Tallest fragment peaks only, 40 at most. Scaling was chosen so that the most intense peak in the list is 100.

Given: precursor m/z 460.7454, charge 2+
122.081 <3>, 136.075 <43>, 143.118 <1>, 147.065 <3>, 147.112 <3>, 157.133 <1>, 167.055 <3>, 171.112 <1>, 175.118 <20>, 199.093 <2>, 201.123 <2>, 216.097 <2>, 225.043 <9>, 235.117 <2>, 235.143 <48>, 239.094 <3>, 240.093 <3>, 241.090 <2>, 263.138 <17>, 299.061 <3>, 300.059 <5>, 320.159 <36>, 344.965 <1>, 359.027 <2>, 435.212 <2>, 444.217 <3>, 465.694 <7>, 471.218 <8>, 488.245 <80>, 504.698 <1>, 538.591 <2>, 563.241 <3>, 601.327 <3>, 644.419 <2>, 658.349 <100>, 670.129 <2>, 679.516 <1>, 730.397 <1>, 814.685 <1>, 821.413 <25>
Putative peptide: VYGLPTDR (near certain, 99%)
Elemental formula: C41H65N11O13
Matched intensity: 84%
Bond coverage: 5 of 7
Residues the ladder does not order: P5-D7
Interpreted peaks:
122.081 <3> "?", 136.075 <43> "Imm-Y", 143.118 <1> "int(GL-CO)", 147.065 <3> "?", 147.112 <3> "?", 157.133 <1> "?", 167.055 <3> "?", 171.112 <1> "int(GL)", 175.118 <20> "y1", 199.093 <2> "?", 201.123 <2> "?", 216.097 <2> "?", 225.043 <9> "?", 235.117 <2> "?", 235.143 <48> "a2", 239.094 <3> "?", 240.093 <3> "?", 241.090 <2> "?", 263.138 <17> "b2", 299.061 <3> "?", 300.059 <5> "?", 320.159 <36> "b3", 344.965 <1> "?", 359.027 <2> "?", 435.212 <2> "?", 444.217 <3> "?", 465.694 <7> "?", 471.218 <8> "y4-NH3", 488.245 <80> "y4", 504.698 <1> "?", 538.591 <2> "?", 563.241 <3> "?", 601.327 <3> "y5", 644.419 <2> "?", 658.349 <100> "y6", 670.129 <2> "?", 679.516 <1> "?", 730.397 <1> "?", 814.685 <1> "?", 821.413 <25> "y7"

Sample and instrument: Sample: Arabidopsis thaliana. Co-immunoprecipitation with anti-YFP beads coupled to shotgun proteomics was used to identify proteins bound to the plastid protein MKIP1 in Arabidopsis lines expressing MKIP1-YFP, with untransformed wild-type (Col-0) plants as controls. Three independent experiments with multiple replicate plants were analysed separately. The sample: strain: Col-0; extract: anti-YFP co-immunoprecipitate. Peptides were generated by digestion with trypsin. Source instrument: Q Exactive. Note that fragments of known charge are reported as if singly charged.